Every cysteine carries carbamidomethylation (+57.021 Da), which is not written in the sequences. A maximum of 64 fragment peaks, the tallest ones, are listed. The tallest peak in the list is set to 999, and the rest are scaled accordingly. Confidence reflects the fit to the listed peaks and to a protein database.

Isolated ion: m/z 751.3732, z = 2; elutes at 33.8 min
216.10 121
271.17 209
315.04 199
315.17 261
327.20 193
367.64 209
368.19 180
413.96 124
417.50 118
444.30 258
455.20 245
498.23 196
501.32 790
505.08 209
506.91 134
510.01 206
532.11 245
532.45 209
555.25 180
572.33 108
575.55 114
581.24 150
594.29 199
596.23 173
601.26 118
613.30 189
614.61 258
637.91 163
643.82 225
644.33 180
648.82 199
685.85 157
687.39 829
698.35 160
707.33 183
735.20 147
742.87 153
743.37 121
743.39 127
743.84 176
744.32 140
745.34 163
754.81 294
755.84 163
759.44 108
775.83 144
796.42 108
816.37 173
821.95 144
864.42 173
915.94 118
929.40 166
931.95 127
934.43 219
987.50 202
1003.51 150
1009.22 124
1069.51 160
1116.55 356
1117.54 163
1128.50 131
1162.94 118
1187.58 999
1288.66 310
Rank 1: NTVAEDNAWGGIVR
Probability correct: 0.99
Modifications: none
Molecular formula: C64H100N20O22
Calculated mass: 1500.7321 Da
Precursor error: -0.2 ppm
Intensity explained: 37%
Protein match: Porin Omp2b (omp2b, Q44619)
Protein positions: 344-357
Organism: Brucella abortus
Measured neutral mass: 1500.732 Da
Explained peaks: y11 1187.58 | y6 687.39 | y5 501.32 | y10 1116.55 | b3 315.17 | y4 444.30 | y12^2 643.82 | y9 987.50 | y11^2 594.29 | b5-17 498.23 | b4-18 368.19 | p-17^2 742.87 | b7 744.32 | b2 216.10

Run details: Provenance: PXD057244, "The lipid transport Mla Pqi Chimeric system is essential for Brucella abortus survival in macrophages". Species of origin: Brucella abortus. Peptides were produced with trypsin as the protease. The mass spectrometer used for acquisition was timsTOF Pro.